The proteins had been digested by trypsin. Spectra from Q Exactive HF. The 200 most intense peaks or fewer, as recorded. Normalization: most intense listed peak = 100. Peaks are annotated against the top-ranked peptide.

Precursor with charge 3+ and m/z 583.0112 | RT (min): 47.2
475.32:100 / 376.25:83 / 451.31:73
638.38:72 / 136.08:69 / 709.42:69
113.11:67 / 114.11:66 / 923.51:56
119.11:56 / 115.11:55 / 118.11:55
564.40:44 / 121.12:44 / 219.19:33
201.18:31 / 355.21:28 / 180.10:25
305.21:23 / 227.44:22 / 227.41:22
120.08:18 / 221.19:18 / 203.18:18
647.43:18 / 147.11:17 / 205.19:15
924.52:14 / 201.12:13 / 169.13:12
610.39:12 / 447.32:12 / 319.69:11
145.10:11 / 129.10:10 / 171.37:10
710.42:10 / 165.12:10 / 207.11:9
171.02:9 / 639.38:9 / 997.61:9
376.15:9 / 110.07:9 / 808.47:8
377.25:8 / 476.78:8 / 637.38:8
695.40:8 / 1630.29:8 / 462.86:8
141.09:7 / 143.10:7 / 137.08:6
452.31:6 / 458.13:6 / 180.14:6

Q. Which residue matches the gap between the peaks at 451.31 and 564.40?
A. The match is leucine or isoleucine (L/I): gap 113.09, residue mass 113.08.

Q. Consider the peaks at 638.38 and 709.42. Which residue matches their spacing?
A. The match is alanine (A): gap 71.04, residue mass 71.04.

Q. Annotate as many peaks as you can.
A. [(451.31, "y1 +K[iTRAQ8plex]"), (564.40, "y2 +L"), (376.25, "b1 +[iTRAQ8plex]-A"), (475.32, "b2 +V"), (638.38, "b3 +Y"), (709.42, "b4 +A"), (808.47, "b5 +V"), (923.51, "b6 +D"), (647.43, "y3-CH4SO"), (447.32, "a2"), (610.39, "a3"), (376.15, "internal DLM[Oxidation]"), (136.08, "immonium Y"), (305.21, "whole tag"), (113.11, "reporter"), (114.11, "reporter"), (115.11, "reporter"), (118.11, "reporter"), (119.11, "reporter"), (121.12, "reporter"), (137.08, "immonium Y M+1"), (377.25, "b1 M+1"), (639.38, "b3 M+1"), (710.42, "b4 M+1")]

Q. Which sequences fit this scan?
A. [iTRAQ8plex]-AVYAVDLM[Oxidation]LK[iTRAQ8plex] - very high, 99%

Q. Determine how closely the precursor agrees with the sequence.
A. The calculated value is m/z 583.0143, and the resulting error is -5.3 ppm.

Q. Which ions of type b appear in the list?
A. b1, b2, b3, b4, b5 and b6.

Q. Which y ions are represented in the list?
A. y1 and y2.